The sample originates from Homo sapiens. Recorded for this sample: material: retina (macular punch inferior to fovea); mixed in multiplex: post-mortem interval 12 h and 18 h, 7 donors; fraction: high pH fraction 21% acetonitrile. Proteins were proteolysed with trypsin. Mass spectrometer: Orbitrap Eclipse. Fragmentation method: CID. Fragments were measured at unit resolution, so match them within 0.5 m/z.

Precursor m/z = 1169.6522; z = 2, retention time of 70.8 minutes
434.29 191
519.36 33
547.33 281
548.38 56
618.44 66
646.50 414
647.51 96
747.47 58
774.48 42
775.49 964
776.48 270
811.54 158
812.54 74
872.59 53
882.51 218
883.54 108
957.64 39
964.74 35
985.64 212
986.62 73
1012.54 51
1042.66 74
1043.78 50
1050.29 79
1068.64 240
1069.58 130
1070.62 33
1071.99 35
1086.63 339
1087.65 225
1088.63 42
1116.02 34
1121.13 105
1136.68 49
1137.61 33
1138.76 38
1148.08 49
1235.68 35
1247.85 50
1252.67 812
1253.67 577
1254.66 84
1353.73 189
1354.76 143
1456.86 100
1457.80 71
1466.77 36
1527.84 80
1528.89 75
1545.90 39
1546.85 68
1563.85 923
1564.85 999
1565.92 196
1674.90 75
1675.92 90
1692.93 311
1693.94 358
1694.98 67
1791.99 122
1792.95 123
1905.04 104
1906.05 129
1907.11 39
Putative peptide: [+304.2071]-ELVEPLTPSGEAPNQALLR
Probability correct: 0.99
PTMs: a TMTpro tag on the N-terminus
Formula: C97[13C]7H173N25[15N]2O33
Mass error: +1.4 ppm
Explained intensity: 88%
Precursor neutral mass: 2337.290 Da
Residues whose order the peaks leave open: P8-E11, P13-R19
Assignments:
811.54 y7
882.51 y8
1252.67 y12
1353.73 y13
1466.77 y14
1563.85 y15
1692.93 y16
1791.99 y17
1905.04 y18
434.29 b1
547.33 b2
646.50 b3
775.49 b4
872.59 b5
985.64 b6
1086.63 b7
1456.86 b11
1527.84 b12
1138.76 y11-NH3
1235.68 y12-NH3
1545.90 y15-H2O
1546.85 y15-NH3
1674.90 y16-H2O
1675.92 y16-NH3
519.36 a2
618.44 a3
747.47 a4
957.64 a6
1068.64 y10 or b7-H2O
548.38 b2 13C
647.51 b3 13C
776.48 b4 13C
812.54 y7 13C
883.54 y8 13C
986.62 b6 13C
1087.65 b7 13C
1253.67 y12 13C
1354.76 y13 13C
1457.80 b11 13C
1528.89 b12 13C
1564.85 y15 13C
1693.94 y16 13C
1792.95 y17 13C
1906.05 y18 13C